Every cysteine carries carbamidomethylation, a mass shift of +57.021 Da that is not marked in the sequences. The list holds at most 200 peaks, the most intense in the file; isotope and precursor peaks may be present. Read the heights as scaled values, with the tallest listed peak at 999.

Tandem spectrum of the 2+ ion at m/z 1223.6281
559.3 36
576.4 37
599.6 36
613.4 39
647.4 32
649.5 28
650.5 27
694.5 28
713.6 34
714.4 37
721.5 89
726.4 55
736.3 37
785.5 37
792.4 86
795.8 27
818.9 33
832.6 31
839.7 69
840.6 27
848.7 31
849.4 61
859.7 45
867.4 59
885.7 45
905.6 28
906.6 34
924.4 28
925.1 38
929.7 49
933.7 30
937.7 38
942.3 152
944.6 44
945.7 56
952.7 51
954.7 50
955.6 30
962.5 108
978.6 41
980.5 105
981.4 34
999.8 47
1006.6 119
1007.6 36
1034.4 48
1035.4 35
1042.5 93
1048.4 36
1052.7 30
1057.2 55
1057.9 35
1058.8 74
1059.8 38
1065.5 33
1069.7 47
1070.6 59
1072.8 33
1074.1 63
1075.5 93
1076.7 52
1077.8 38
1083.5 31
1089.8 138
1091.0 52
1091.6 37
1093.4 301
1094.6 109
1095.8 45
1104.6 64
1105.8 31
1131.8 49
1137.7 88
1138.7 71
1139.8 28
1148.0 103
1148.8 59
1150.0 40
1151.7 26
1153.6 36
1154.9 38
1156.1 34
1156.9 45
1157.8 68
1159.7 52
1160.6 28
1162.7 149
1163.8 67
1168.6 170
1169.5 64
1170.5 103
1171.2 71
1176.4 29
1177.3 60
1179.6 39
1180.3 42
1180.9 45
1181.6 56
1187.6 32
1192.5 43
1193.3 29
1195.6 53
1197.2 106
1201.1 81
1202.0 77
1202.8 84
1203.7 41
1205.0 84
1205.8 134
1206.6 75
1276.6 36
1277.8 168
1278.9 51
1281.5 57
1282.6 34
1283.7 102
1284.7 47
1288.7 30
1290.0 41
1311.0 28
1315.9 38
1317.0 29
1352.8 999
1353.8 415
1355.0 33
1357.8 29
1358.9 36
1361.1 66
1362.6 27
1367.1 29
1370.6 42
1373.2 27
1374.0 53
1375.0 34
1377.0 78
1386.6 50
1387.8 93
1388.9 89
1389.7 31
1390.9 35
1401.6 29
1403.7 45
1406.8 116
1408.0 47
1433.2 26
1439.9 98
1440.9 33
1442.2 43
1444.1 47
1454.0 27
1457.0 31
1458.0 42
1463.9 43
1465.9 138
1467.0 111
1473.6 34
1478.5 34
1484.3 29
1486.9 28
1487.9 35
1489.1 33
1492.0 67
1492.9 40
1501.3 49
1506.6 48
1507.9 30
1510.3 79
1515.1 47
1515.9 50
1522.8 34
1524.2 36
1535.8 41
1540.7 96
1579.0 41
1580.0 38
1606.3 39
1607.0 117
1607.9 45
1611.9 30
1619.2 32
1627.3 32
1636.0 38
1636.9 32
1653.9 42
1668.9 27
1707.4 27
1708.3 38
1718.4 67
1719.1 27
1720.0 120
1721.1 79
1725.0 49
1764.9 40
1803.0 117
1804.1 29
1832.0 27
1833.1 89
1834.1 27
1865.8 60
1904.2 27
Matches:
  HIYAQIIDDVN(deam)GVTLASASTLDK as its M+1 isotope (fairly high, 90%)
PTMs: deamidation on N11
Intensity explained: 21%
Source protein: Large ribosomal subunit protein uL18 (rplR, P46899)
Protein positions: 39-61
Species: Bacillus subtilis
Observed mass: 2445.242 Da (M+1 peak)
Residues whose order the peaks leave open: H1-Q5, G12-V13, S17-A18, S19-K23
Labelled peaks:
mz,ion
613.4,b5
721.5,y7
726.4,b6
792.4,y8
839.7,b7
840.6,b7 isotope
905.6,y9
942.3,b18++
954.7,b8
955.6,b8 isotope
1006.6,y10
1007.6,y10 isotope
1052.7,b9-NH3
1069.7,b9
1151.7,b10-NH3
1162.7,y12
1163.8,y12 isotope
1168.6,b10
1169.5,b10 isotope
1277.8,y13
1278.9,y13 isotope
1283.7,b11
1284.7,b11 isotope
1439.9,b13
1440.9,b13 isotope
1540.7,b14
1607.0,y16
1607.9,y16 isotope
1636.0,b15-H2O
1653.9,b15
1720.0,y17
1721.1,y17 isotope
1725.0,b16
1833.1,y18
1834.1,y18 isotope

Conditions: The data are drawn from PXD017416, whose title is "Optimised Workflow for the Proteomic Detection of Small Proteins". Organism of origin: Bacillus subtilis subsp. subtilis str. 168. The sample: strain: 168 trp+; material: cells (intracellular proteins); extract: Lys-C digest; method: LTQ Orbitrap Elite, CID. The fragments were produced by CID. The fragment scans are low resolution (about ±0.5 m/z).